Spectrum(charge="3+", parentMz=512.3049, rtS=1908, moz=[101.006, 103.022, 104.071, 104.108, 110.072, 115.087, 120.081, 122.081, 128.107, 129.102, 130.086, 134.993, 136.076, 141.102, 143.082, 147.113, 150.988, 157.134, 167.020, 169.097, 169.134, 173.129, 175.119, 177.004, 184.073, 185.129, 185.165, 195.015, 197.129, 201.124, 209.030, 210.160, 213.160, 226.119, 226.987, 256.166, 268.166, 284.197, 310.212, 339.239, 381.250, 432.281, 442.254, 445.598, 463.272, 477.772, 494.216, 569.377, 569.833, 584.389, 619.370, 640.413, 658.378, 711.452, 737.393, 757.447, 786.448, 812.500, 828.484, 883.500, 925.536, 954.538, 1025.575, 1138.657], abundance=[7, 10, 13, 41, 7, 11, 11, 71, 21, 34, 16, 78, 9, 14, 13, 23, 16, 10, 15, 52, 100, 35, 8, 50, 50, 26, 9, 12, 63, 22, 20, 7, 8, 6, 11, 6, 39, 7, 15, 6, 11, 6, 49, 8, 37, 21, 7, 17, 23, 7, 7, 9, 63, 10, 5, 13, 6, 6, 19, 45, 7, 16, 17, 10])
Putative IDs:
1. VTPVLAAPSDRPAIK	secure
Mods: none
Elemental formula: C69H119N19O20
Calculated monoisotopic mass: 1533.8879 Da
Error: +3.2 ppm
Share of listed intensity explained: 27%
Bond coverage: 9 of 14
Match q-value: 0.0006
Neutral mass: 1533.893 Da
Residues whose order the peaks leave open: V1-T2, S9-D10, R11-I14
Explained peaks: 129.102 [y1-H2O] | 130.086 [y1-NH3] | 147.113 [y1] | 173.129 [a2] | 201.124 [b2] | 256.166 [internal LAA] | 284.197 [internal VLA] | 310.212 [internal PVL] | 381.250 [internal PVLA] | 442.254 [y8++] | 445.598 [y13+++] | 477.772 [y9++] | 569.833 [y11++] | 584.389 [y5] | 619.370 [y12++] | 786.448 [y7] | 883.500 [y8] | 954.538 [y9] | 1025.575 [y10] | 1138.657 [y11]
Further peaks fit a co-eluting peptide: VPAVPETALK, 2+, precursor 512.81. Ions: 197.129 [b2] | 268.166 [b3] | 432.281 [y4] | 658.378 [y6] | 757.447 [y7] | 828.484 [y8] | 925.536 [y9]

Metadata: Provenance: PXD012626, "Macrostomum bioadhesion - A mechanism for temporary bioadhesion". Sample source (organism): Macrostomum lignano. Footprint, tail tissue or PNA pull-down proteins reduced (DTT), alkylated (iodoacetamide), digested with trypsin, chymotrypsin, V8, LysC or LysN, ZipTip C18 cleanup; nano-HPLC C18 column coupled to Q Exactive. Sample conditions: strain: DV1. The proteins underwent trypsin digestion. The measurements used Q Exactive as the mass spectrometer and HCD for fragmentation.